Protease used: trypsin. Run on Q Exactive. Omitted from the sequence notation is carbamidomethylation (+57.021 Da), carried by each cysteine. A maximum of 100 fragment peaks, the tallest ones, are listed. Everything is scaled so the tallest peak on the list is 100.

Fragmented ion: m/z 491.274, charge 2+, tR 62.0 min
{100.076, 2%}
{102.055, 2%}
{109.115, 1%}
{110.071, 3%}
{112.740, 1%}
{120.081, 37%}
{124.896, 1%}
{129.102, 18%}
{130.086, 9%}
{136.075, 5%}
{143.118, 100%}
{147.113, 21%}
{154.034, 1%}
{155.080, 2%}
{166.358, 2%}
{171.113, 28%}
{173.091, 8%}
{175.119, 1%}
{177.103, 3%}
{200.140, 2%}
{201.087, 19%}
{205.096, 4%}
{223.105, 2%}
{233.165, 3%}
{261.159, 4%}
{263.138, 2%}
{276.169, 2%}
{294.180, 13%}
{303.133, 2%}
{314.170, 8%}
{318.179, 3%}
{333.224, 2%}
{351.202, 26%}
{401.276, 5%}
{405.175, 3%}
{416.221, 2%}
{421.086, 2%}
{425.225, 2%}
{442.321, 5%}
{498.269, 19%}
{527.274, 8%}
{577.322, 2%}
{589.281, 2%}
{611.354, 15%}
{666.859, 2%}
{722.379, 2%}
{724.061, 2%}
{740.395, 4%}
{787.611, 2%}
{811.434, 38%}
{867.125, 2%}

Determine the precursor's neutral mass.
From (m/z − 1.00728) × 2 we get 980.533 Da.

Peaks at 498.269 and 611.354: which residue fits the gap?
It works out to 113.085, which fits leucine or isoleucine (L/I) (residue mass 113.084).

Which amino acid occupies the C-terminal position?
Lysine [K].

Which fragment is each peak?
  143.118 a2
  811.434 y7
  120.081 imm F
  171.113 b2
  351.202 y3
  147.113 y1
  498.269 y4
  201.087 int(AE)
  129.102 y1-18
  611.354 y5
  294.180 y2
  130.086 y1-17
  314.170 int(AEL)
  173.091 int(AE-28)
  740.395 y6
  205.096 int(FG)
  261.159 int(LF)
  233.165 int(LF-28)
  177.103 int(FG-28)
  318.179 int(LFG)
  102.055 imm E
  722.379 y6-18
  276.169 y2-18

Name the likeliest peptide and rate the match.
1. AVAELFGFK, very strong